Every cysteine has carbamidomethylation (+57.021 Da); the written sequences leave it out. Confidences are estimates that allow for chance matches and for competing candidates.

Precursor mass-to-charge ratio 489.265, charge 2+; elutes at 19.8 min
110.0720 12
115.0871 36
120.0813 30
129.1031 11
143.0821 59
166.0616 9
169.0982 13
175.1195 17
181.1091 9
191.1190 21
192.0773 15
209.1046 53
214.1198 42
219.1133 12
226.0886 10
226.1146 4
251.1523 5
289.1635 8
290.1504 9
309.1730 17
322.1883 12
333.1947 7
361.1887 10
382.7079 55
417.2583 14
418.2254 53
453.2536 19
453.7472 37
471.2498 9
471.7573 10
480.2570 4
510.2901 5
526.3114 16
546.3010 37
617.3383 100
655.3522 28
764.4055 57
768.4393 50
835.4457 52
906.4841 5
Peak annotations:
617.3383	y5
143.0821	b2
764.4055	y6
382.7079	y6^2+
418.2254	y7^2+
835.4457	y7
214.1198	b3
546.3010	y4
453.7472	y8^2+
115.0871	a2
120.0813	Imm-F
191.1190	internal AF-CO
309.1730	y5^2+
175.1195	y1
417.2583	y3
219.1133	internal AF
361.1887	b4
290.1504	internal AAF
289.1635	y2
333.1947	a4
906.4841	y8
480.2570	prec-H2O^2+
Match: AAAFAEKNR (0.99)
PTMs: none | Calculated mass: 976.5090 Da | Explained intensity: 70% | Backbone bonds with an ion: 8 of 8 | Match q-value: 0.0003 | Residues whose order the peaks leave open: none

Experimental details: The study covers Anolis carolinensis and Pogona vitticeps. Conditions of this sample: material: back skin. The proteins were cleaved with trypsin. Mass spectrometer Orbitrap Exploris 480, fragmentation HCD.